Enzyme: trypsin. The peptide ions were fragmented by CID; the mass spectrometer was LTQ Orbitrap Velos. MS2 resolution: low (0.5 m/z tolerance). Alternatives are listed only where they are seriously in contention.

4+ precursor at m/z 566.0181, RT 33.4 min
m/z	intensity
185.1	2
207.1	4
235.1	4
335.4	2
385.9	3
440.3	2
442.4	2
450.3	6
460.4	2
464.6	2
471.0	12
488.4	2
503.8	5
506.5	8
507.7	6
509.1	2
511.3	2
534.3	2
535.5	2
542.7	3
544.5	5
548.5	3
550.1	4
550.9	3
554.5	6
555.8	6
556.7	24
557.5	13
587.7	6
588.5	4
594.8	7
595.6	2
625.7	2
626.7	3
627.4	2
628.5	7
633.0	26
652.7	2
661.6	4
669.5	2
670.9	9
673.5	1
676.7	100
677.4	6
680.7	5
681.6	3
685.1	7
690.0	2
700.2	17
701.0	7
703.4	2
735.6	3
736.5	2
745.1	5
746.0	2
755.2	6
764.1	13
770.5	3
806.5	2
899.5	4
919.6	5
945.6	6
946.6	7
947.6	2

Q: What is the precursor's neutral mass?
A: By the relation M = (m/z − 1.00728) × 4, M is 2260.043 Da.

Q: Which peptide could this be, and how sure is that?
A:
  YAMNVGHQGEYAGITSAAHAGR: firm

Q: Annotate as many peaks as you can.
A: {"a2": 207.1, "b2": 235.1, "y10^2+ or b9-18^2+": 471.0, "y11^2+": 506.5, "y5": 511.3, "y19^3+": 633.0, "y7": 669.5, "y20^3+": 676.7, "y21^3+": 700.2, "y15^2+": 745.1, "y8": 770.5}

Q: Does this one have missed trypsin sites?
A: None present.

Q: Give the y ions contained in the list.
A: y5, y7, y8, y11, y15, y19, y20 and y21.

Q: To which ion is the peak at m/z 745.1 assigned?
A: m/z 745.1 is identified as y15^2+, representing the last 15 residues (QGEYAGITSAAHAGR), charge 2+.